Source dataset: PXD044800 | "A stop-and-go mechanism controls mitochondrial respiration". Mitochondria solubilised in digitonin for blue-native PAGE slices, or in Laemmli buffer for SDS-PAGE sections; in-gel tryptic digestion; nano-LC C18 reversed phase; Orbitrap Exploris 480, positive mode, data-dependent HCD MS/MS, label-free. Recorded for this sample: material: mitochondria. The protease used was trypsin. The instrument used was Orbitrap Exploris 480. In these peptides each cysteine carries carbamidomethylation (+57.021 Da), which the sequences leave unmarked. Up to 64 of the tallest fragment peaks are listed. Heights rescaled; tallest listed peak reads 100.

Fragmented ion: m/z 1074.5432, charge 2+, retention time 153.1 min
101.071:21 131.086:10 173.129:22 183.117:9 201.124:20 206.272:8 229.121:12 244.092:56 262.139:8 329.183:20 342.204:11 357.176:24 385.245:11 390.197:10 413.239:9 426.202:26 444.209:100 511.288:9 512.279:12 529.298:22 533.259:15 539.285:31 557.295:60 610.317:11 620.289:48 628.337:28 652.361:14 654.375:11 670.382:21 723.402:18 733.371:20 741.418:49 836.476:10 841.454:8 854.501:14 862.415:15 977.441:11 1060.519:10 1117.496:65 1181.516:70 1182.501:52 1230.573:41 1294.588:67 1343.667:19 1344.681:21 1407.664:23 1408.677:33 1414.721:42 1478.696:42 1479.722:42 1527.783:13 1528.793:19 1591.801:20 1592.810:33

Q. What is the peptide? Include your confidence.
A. SLQDIIAILGM[+15.9949]DELSE[+14.0157]QDK (0.90)

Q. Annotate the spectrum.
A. 262.139 y2+, 390.197 y3+, 533.259 y4+, 620.289 y5+, 733.371 y6+, 862.415 y7+, 977.441 y8+, 1181.516 y10+, 1294.588 y11+, 1407.664 y12+, 1478.696 y13+, 1591.801 y14+, 201.124 b2+, 329.183 b3+, 444.209 b4+, 557.295 b5+, 670.382 b6+, 741.418 b7+, 854.501 b8+, 1528.793 b14+, 1117.496 y10-CH4SO+, 1343.667 y12-CH4SO+, 1527.783 y14-CH4SO+, 426.202 b4-H2O+, 539.285 b5-H2O+, 652.361 b6-H2O+, 723.402 b7-H2O+, 836.476 b8-H2O+, 173.129 a2+, 529.298 a5+, 229.121 int(DI), 244.092 int(QD), 342.204 int(DII), 357.176 int(LQD), 413.239 int(DIIA), 101.071 imm Q, 1344.681 y12-CH4SO+ M+1, 1408.677 y12+ M+1, 1592.810 y14+ M+1